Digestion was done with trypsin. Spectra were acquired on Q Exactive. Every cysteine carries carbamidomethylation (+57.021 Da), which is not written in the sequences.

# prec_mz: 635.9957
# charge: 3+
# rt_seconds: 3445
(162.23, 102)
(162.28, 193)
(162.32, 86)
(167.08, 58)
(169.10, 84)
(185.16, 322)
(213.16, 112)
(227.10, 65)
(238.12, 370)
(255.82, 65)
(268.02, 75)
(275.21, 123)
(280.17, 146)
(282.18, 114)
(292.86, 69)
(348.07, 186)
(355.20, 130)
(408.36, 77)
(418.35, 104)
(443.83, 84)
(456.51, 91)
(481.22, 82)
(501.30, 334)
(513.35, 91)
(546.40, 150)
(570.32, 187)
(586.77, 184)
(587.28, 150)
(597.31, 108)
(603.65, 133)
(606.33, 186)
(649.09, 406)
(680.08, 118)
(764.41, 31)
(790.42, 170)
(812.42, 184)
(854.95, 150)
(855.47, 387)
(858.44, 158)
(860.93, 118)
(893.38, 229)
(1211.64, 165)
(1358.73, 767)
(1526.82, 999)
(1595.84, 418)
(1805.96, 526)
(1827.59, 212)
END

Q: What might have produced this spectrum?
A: VLS[+79.9663]PAFPQKEDIPEKK
Estimated probability: 99%
Not ruled out: n/a

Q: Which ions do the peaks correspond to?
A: 169.10: int PA; 185.16: a2; 213.16: b2; 227.10: int PE; 275.21: y2; 282.18: b3-H3PO4; 355.20: int PEK; 501.30: y4; 606.33: y10^2; 1358.73: y11; 1526.82: y13; 1595.84: y14-H3PO4

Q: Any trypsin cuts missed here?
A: 2, after K9 and K15.

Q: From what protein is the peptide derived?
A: Protein piccolo (LOC113073054, A0A6P6MYJ9, Carassius auratus), residues 2673 to 2688.